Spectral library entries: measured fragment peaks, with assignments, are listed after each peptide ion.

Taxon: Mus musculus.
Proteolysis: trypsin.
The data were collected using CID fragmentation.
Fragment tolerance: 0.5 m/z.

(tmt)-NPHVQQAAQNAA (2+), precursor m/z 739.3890
344.3=5 b1
385.2=3 y4-H2O
386.2=1
403.3=2 y4
456.2=2 y5-H2O
467.3=3 b6++
474.2=2 y5
502.8=7 b7++
538.3=8 b8++
545.3=2
546.9=3
578.3=5 b3
588.4=2
602.4=25 b9++
603.3=1
637.3=2
645.2=5
650.8=5
659.4=38 b4-H2O
673.3=4 y7
675.4=4
677.5=15 b4
680.9=3
686.3=6
695.0=100 b11++
698.8=1
707.5=6
717.9=7
721.9=8
730.8=46 precursor-H2O++
783.4=1
801.3=6 y8
805.4=8 b5
900.5=2
933.5=7 b6
1004.5=10 b7
1005.7=1 b7 13C
1075.6=12 b8
1134.7=7 y11
1203.7=3 b9
Probability correct: 0.99

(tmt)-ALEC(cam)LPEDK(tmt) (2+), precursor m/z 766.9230
301.2=20 b1
376.2=87 y1
414.2=17 b2
491.1=23 y2
492.1=25
543.1=43 b3
548.7=13
582.2=22
653.1=12
703.3=47 b4
714.2=57
717.2=100 y4
718.2=20 y4 13C
725.1=22
731.7=25
740.0=34
740.7=53
742.3=18
744.5=14
745.5=95
748.7=14
751.7=14
755.7=15
758.0=61 precursor-H2O++
816.3=85 b5
830.2=16 y5
879.2=15
880.2=18
933.2=13
990.2=36 y6
1042.2=21 b7
1103.2=14
1119.3=16 y7
1157.3=93 b8
1158.4=18 b8 13C
1232.3=17 y8
1374.4=13
1375.3=21
1377.3=19
1378.4=15
Probability correct: 0.99

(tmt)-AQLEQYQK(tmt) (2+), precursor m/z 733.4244
230.2=15
273.2=5 a1
301.3=18 b1
376.3=29 y1
429.2=33 b2
487.3=6 y2-NH3
504.3=24 y2
514.3=11 a3
542.2=22 b3
574.3=4 y7-H2O++
643.3=5 a4
656.0=7
667.3=32 y3
668.4=6 y3 13C
671.2=54 b4
672.2=6 b4 13C
710.7=11
715.5=5
724.7=100 precursor-H2O++
778.1=10
795.3=45 y4
796.2=4 y4 13C
799.3=36 b5
906.3=5 y5-H2O
924.4=38 y5
934.4=5 a6
962.4=27 b6
1037.4=29 y6
1038.4=6 y6 13C
1090.4=28 b7
1108.4=9
1148.5=5 y7-NH3
1165.5=25 y7
1236.5=23
1307.5=17
1308.5=39
1309.6=30
1310.6=17
1311.5=31
1312.3=9
Probability correct: 0.99